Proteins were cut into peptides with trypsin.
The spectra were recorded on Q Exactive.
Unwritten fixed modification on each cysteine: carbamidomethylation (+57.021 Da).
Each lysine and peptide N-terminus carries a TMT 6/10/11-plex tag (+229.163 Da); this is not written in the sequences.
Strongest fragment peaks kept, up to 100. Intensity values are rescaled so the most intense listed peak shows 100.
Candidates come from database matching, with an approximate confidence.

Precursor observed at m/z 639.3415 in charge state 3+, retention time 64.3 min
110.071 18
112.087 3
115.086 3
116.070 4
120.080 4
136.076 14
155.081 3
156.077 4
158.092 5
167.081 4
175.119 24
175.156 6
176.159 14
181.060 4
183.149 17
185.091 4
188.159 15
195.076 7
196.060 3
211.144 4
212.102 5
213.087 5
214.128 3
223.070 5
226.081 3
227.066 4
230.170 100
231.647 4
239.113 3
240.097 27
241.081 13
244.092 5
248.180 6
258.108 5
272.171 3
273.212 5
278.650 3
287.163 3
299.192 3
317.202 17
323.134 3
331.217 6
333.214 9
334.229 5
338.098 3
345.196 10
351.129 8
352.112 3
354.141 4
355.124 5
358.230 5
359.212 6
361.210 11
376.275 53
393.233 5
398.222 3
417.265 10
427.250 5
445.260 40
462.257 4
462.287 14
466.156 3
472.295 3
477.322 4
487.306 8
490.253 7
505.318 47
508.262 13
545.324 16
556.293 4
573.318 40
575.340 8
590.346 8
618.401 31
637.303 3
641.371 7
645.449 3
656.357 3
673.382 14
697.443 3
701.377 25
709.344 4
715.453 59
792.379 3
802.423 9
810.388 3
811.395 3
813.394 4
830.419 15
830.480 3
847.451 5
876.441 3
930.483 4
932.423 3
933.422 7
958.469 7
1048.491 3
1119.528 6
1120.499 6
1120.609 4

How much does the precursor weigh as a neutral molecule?
The calculation (m/z − 1.00728) × 3 returns 1915.003 Da.

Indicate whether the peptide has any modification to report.
Modifications to report: none.

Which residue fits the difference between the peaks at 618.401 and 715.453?
The two peaks differ by 97.052; this matches proline (P), residue mass 97.053.

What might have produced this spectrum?
SQQQEQQDPLEK (99%)

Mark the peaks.
y1 376.275 | y2 505.318 | y3 618.401 | y4 715.453 | y4 2+ 358.230 | y5 830.480 | b1 317.202 | b2 445.260 | b3 573.318 | b4 701.377 | b5 830.419 | b6 958.469 | y2-H2O 487.306 | y4-H2O 697.443 | b2-H2O 427.250 | b3-NH3 556.293 | b5-NH3 813.394 | a2 417.265 | a3 545.324 | a4 673.382 | a5 802.423 | a6 930.483 | whole tag 230.170

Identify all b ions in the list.
b1, b2, b3, b4, b5 and b6.

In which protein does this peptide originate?
Cytoplasmic polyadenylation element-binding protein 4 (CPEB4, Q17RY0), residues 82 to 93.

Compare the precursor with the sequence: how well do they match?
Referenced to the computed m/z of 639.3424, the error is -1.4 ppm.